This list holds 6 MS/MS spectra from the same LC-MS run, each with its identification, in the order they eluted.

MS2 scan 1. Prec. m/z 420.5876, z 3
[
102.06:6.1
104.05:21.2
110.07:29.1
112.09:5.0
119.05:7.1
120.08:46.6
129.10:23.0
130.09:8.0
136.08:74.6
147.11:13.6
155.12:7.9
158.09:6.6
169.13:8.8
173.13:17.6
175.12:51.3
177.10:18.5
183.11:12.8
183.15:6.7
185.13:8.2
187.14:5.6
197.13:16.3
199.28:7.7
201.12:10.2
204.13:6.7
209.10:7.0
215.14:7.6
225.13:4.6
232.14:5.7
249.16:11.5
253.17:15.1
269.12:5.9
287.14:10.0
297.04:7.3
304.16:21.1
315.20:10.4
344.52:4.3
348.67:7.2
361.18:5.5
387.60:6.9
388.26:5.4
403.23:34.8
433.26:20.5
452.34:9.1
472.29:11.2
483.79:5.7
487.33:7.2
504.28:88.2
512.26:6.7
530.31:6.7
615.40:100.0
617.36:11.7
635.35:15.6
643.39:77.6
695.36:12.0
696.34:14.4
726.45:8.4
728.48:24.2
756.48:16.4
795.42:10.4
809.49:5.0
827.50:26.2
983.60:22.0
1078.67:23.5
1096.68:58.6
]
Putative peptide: YLRPLLTVER
Assignment confidence: very likely
Lower-ranked matches: YLRPLITVER (long shot)
These differ only by I and L, which have the same mass.
Fragment annotation for the first candidate: imm(E) = 102.06 | imm(R-NH3) = 112.09 | imm(Y) = 136.08 | y1-NH3 = 158.09 | internal-TV-CO = 173.13 | y1 = 175.12 | internal-TV-H2O = 183.11 | internal-LT-CO = 187.14 | internal-LT-H2O = 197.13 | internal-TV = 201.12 | internal-LT = 215.14 | a2 = 249.16 | y2-NH3 = 287.14 | y2 = 304.16 | y3 = 403.23 | b3 = 433.26 | y8-NH3^2 = 483.79 | y4 = 504.28 | b4 = 530.31 | a5 = 615.40 | y5 = 617.36 | b5 = 643.39 | a6 = 728.48 | b6 = 756.48 | y7-H2O = 809.49 | y7 = 827.50 | y8 = 983.60 | y9-H2O = 1078.67 | y9 = 1096.68

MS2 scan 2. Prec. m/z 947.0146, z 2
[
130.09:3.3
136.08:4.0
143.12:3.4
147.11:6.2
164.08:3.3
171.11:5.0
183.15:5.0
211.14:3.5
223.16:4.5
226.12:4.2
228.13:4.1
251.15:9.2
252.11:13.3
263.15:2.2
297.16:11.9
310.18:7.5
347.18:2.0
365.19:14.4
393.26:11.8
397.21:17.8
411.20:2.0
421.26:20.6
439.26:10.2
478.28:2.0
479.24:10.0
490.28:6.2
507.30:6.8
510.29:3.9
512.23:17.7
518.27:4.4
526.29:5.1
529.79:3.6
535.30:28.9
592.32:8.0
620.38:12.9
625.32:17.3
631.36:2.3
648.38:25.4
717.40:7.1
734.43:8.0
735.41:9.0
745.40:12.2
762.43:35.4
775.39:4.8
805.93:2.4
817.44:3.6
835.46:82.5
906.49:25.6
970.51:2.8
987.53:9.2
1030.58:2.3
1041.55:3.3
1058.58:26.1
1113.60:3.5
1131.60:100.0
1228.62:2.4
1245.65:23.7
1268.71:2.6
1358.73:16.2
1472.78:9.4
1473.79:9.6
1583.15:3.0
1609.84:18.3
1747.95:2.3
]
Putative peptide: AVLHNLNPQAPIIDSYK
Assignment confidence: near certain
Fragment annotation: y1-NH3 = 130.09 | imm(Y) = 136.08 | a2 = 143.12 | y1 = 147.11 | b2 = 171.11 | internal-PI-CO = 183.15 | internal-PI = 211.14 | internal-LH-CO = 223.16 | internal-PQ = 226.12 | internal-NL = 228.13 | internal-LH = 251.15 | internal-HN = 252.11 | internal-PQA = 297.16 | y2 = 310.18 | internal-LHN = 365.19 | a4 = 393.26 | y3 = 397.21 | internal-NPQA = 411.20 | b4 = 421.26 | internal-PIID = 439.26 | internal-LHNL = 478.28 | internal-HNLN = 479.24 | y4 = 512.23 | b5-NH3 = 518.27 | internal-PIIDS = 526.29 | b10^2 = 529.79 | b5 = 535.30 | y5 = 625.32 | b6-NH3 = 631.36 | b6 = 648.38 | a7 = 734.43 | b7-NH3 = 745.40 | b7 = 762.43 | y7-H2O = 817.44 | y7 = 835.46 | y8 = 906.49 | b9-NH3 = 970.51 | b9 = 987.53 | a10 = 1030.58 | b10-NH3 = 1041.55 | b10 = 1058.58 | y10-H2O = 1113.60 | y10 = 1131.60 | y11-NH3 = 1228.62 | y11 = 1245.65 | b12 = 1268.71 | y12 = 1358.73 | y13 = 1472.78 | y13 isotope = 1473.79 | y14 = 1609.84

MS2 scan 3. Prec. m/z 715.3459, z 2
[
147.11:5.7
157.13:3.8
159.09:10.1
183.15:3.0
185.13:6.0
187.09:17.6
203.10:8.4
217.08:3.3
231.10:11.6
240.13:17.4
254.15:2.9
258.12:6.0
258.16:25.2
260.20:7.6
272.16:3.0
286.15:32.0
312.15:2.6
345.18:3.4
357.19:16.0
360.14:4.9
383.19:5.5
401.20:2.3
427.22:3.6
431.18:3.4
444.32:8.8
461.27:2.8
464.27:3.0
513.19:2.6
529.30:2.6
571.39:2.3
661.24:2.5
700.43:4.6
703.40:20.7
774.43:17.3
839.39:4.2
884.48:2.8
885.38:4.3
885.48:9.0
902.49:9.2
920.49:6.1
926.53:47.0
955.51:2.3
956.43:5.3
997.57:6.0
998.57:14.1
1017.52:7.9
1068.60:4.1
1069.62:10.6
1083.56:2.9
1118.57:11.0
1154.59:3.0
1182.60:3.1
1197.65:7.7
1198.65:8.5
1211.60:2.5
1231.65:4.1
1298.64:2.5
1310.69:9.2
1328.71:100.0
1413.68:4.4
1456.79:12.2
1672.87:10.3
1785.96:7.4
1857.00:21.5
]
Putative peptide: MSGSFNTMLSNIK
Assignment confidence: very likely
Fragment annotation: y1 = 147.11 | y2 = 260.20 | y4 = 461.27 | y8-H2O = 902.49 | y8 = 920.49 | y10 = 1154.59 | y11 = 1211.60 | y12 = 1298.64
Likely interfering peptide: VWALSEKPLTDQAGSDALIK [z=3] - b2 = 286.15 | b3 = 357.19 | y4 = 444.32 | y7 = 703.40 | y8 = 774.43 | y10 = 1017.52 | y11 = 1118.57 | y12 = 1231.65 | y13 = 1328.71 | y16 = 1672.87 | y17 = 1785.96 | y18 = 1857.00

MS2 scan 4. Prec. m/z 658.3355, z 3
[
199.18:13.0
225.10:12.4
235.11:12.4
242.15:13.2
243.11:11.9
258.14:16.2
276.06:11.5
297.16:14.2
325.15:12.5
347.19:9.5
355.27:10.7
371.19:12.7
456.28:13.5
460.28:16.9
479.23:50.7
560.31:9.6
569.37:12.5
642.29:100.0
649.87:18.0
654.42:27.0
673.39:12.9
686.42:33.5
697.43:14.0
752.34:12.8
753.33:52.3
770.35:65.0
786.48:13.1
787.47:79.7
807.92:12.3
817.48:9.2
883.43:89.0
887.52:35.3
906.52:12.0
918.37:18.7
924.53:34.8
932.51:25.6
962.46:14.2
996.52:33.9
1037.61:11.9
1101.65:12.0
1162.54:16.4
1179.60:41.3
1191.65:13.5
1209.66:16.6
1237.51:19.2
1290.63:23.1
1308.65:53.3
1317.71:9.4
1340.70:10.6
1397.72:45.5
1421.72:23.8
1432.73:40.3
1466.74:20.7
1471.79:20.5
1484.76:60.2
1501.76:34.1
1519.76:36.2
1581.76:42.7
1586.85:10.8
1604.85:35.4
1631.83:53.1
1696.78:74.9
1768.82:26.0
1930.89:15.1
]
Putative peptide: QNVFSGMGDLHTGIILDR
Assignment confidence: near certain
Fragment annotation: b2-H2O = 225.10 | b2 = 243.11 | b3-NH3 = 325.15 | y6 = 686.42 | y7 = 787.47 | y8-H2O = 906.52 | b9-H2O = 918.37 | y8 = 924.53 | y9 = 1037.61 | y11-H2O = 1191.65 | y11 = 1209.66 | y12 = 1340.70 | y13 = 1397.72 | y14-H2O = 1466.74 | y14 = 1484.76 | y15 = 1631.83
Likely interfering peptide: IKDVIQYADC[Carbamidomethyl]IESVDRFDLAEK [z=4] - y3 = 347.19 | b4 = 456.28 | y4 = 460.28 | b5 = 569.37 | b6 = 697.43 | y10 = 1179.60 | y11 = 1308.65 | y12 = 1421.72 | y13 = 1581.76 | y14 = 1696.78 | y16 = 1930.89

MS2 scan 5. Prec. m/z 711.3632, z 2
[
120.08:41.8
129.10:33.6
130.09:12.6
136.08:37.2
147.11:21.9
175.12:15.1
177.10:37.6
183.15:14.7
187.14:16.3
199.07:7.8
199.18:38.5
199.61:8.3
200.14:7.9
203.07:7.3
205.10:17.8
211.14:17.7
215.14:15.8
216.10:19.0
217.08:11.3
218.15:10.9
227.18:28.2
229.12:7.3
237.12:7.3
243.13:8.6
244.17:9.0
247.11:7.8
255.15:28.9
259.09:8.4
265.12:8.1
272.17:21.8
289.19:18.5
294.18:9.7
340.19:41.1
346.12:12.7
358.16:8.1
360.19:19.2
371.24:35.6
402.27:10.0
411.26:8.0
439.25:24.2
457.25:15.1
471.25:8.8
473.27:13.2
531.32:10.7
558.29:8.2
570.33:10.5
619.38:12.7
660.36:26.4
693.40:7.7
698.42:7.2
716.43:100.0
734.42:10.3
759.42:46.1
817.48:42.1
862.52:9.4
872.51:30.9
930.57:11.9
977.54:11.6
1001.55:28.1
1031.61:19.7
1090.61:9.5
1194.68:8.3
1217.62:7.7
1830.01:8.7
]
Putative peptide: SDELDKAFDLLR
Assignment confidence: very likely
Fragment annotation: imm(F) = 120.08 | y1 = 175.12 | b2 = 203.07 | y6 = 734.42 | y7 = 862.52 | y8 = 977.54 | y9 = 1090.61
Likely interfering peptide: GFSQEIVEEIAAK [z=2] - y1 = 147.11 | b2 = 205.10 | y2 = 218.15 | y3 = 289.19 | y4 = 402.27 | y5 = 531.32 | y6 = 660.36 | y7 = 759.42 | y8 = 872.51 | y9 = 1001.55

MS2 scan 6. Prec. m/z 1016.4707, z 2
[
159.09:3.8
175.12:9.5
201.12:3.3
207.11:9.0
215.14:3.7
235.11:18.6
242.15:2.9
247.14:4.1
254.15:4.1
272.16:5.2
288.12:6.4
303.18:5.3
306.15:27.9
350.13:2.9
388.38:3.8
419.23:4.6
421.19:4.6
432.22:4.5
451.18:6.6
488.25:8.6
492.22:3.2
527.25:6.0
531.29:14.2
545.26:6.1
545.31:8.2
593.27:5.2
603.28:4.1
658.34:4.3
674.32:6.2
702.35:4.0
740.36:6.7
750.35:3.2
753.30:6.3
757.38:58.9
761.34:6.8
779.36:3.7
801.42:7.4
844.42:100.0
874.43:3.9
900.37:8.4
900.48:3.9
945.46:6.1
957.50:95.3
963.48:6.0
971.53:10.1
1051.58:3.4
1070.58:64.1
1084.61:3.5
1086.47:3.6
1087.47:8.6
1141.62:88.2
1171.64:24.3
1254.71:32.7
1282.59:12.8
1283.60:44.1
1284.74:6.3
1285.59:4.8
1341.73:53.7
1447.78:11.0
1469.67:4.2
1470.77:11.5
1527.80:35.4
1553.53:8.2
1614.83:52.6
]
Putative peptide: ITGEYWPVSVFC[Carbamidomethyl]TAC[Carbamidomethyl]NK
Assignment confidence: very likely
Fragment annotation: imm(W) = 159.09 | b2 = 215.14 | b3-H2O = 254.15 | b3 = 272.16 | y3 = 421.19 | y4 = 492.22 | y5 = 593.27 | b6 = 750.35 | y6 = 753.30 | y7 = 900.37 | y9 = 1086.47 | y11 = 1282.59
Likely interfering peptide: SFALSGESLAILSPEVQER [z=2] - y1 = 175.12 | b2 = 235.11 | b3 = 306.15 | b4 = 419.23 | y3 = 432.22 | y4 = 531.29 | y6 = 757.38 | b8 = 779.36 | y7 = 844.42 | y8 = 957.50 | b10 = 963.48 | y9 = 1070.58 | y10 = 1141.62 | y11 = 1254.71 | y12 = 1341.73 | y14 = 1527.80 | y15 = 1614.83

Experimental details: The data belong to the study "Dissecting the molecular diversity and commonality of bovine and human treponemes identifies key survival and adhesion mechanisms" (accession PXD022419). Recorded for this sample: organism: Treponema phagedenis; material: cell pellet. Peptides were generated by digestion with trypsin. Measurements were performed with Q Exactive as the instrument.